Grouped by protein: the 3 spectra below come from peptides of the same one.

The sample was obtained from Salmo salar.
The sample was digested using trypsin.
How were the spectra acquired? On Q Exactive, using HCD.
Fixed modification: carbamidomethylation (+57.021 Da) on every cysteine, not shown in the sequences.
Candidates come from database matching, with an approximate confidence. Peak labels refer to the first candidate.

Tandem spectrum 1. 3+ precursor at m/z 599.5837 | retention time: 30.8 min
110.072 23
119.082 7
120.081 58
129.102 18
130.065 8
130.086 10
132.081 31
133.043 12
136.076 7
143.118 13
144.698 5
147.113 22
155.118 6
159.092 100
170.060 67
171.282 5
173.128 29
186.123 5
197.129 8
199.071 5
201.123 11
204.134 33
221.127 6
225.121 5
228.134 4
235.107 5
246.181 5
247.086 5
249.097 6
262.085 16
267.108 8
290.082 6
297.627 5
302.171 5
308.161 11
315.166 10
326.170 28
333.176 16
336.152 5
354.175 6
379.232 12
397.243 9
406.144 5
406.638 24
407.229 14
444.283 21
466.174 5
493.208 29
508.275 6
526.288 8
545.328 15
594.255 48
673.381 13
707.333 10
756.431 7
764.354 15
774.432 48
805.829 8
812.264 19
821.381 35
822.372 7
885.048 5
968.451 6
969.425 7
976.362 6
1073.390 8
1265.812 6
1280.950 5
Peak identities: {"147.113": "y_1 +K", "204.134": "y_2 +G", "333.176": "y_3 +E", "493.208": "y_4 +C", "594.255": "y_5 +T", "707.333": "y_6 +L", "354.175": "y_6 2+", "764.354": "y_7 +G", "821.381": "y_8 +G", "968.451": "y_9 +F", "805.829": "y_14 2+", "976.362": "b_7", "129.102": "y_1-H2O", "130.086": "y_1-NH3", "186.123": "y_2-H2O", "315.166": "y_3-H2O", "406.144": "b_6-H2O 2+", "228.134": "int(GGL)", "249.097": "int(EH-H2O)", "262.085": "int(TC)", "267.108": "int(EH)", "290.082": "int(CE)", "110.072": "imm(H)", "120.081": "imm(F)", "133.043": "imm(C(cam))", "159.092": "imm(W)"}
ID: WCEHTDFGGLTCEGK
Reliability: 0.99
Could also be: n/a

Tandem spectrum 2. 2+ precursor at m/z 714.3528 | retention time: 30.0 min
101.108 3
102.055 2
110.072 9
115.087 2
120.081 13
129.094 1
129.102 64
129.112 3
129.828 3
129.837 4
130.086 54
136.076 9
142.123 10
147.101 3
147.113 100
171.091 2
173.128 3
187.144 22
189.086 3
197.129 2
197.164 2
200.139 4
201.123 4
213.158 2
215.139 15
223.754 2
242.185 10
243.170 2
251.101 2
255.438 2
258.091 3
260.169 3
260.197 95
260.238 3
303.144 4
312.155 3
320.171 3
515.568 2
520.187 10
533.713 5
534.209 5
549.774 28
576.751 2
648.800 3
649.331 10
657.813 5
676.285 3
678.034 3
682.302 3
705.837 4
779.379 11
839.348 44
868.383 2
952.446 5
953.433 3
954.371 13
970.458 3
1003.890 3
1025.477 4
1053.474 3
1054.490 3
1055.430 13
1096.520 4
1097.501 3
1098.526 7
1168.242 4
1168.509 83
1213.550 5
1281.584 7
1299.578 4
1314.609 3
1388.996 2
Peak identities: {"147.113": "y_1 +K", "260.197": "y_2 +I", "779.379": "y_6", "1098.526": "y_8 +YR", "549.774": "y_8 2+", "1213.550": "y_9 +D", "1314.609": "y_10 +T", "657.813": "y_10 2+", "215.139": "b_2 +IT", "649.331": "b_5 +DYR", "1053.474": "b_8 +PCF", "1168.509": "b_9 +D", "1281.584": "b_10 +I", "129.102": "y_1-H2O", "130.086": "y_1-NH3", "242.185": "y_2-H2O", "243.170": "y_2-NH3", "648.800": "y_10-H2O 2+", "197.129": "b_2-H2O", "312.155": "b_3-H2O", "187.144": "a_2", "705.837": "parent-NH3 2+", "258.091": "int(PC)", "320.171": "int(YR)", "520.187": "int(PCFD)", "101.108": "imm(K)", "120.081": "imm(F)", "129.112": "imm(R)", "136.076": "imm(Y)"}
ID: ITDYRPCFDIK
Reliability: 0.99
Could also be: n/a

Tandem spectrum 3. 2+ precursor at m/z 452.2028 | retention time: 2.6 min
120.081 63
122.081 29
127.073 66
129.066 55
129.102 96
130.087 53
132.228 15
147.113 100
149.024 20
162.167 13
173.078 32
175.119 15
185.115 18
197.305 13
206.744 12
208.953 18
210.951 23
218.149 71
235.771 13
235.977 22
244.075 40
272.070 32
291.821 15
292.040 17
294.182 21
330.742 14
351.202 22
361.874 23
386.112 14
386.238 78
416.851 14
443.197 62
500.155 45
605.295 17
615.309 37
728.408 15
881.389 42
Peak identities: {"147.113": "y_1 +K", "218.149": "y_2 +A", "386.238": "y_4 +PA", "615.309": "y_6 +DN", "129.102": "y_1-H2O", "130.087": "y_1-NH3", "272.070": "b_2-NH3", "386.112": "b_3-H2O", "500.155": "b_4-H2O", "443.197": "parent-H2O 2+"}
ID: QCDNPAAK
Reliability: 0.98
Could also be: n/a

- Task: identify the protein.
  Properdin (LOC106566833, A0A1S3LII4).

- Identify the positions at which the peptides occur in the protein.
  QCDNPAAK (275-282), WCEHTDFGGLTCEGK (340-354), ITDYRPCFDIK (355-365).

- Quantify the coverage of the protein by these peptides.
  The sequence coverage is 34 of 447 residues, equal to 8%.